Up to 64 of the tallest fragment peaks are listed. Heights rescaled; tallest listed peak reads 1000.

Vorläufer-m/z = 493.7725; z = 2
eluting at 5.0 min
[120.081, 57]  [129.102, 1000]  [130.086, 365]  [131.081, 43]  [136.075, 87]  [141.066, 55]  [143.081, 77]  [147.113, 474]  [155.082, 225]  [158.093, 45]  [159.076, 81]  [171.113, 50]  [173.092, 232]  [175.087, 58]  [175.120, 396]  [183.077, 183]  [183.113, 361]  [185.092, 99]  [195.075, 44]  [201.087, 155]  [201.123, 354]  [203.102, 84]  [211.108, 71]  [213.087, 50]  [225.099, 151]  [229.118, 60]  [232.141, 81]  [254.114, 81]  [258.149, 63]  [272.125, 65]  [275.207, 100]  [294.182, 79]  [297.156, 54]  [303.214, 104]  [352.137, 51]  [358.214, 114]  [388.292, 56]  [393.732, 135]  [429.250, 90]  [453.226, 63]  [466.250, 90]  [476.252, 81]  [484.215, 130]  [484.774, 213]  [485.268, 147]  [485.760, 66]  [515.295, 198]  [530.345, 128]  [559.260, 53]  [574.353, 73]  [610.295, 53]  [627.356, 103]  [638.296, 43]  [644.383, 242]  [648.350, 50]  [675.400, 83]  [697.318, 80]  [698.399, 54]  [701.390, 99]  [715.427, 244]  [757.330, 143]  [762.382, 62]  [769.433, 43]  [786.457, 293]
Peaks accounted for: 175.120 (y1) | 303.214 (y2) | 530.345 (y4) | 644.383 (y5) | 715.427 (y6) | 358.214 (y6^2) | 786.457 (y7) | 393.732 (y7^2) | 429.250 (y8^2) | 201.087 (b2) | 272.125 (b3) | 158.093 (y1-NH3) | 627.356 (y5-NH3) | 698.399 (y6-NH3) | 769.433 (y7-NH3) | 183.077 (b2-H2O) | 254.114 (b3-H2O) | 173.092 (a2) | 484.774 (precursor-H2O^2)
Peptide matches:
- EAAANNLKR [99%]
Formula: C40H71N15O14
Precursor mass error: -0.0 ppm
Bonds covered: 7 of 8
Neutral mass: 985.530 Da
Residues the ladder does not order: N6-L7

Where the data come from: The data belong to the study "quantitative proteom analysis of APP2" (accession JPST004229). Origin (species): Arabidopsis thaliana. The study examines how Rubisco large subunit (RbcL) in Arabidopsis is processed at its N-terminus by chloroplast aminopeptidases (MetAP1C, AMPP2) and the acetyltransferase GNAT7. It asks how disrupting this pathway affects Rubisco assembly, stimulation and stability. This dataset is a quantitative proteome analysis related to AMPP2. Enzyme: trypsin. Acquisition details: instrument Orbitrap Exploris 480, fragmentation HCD.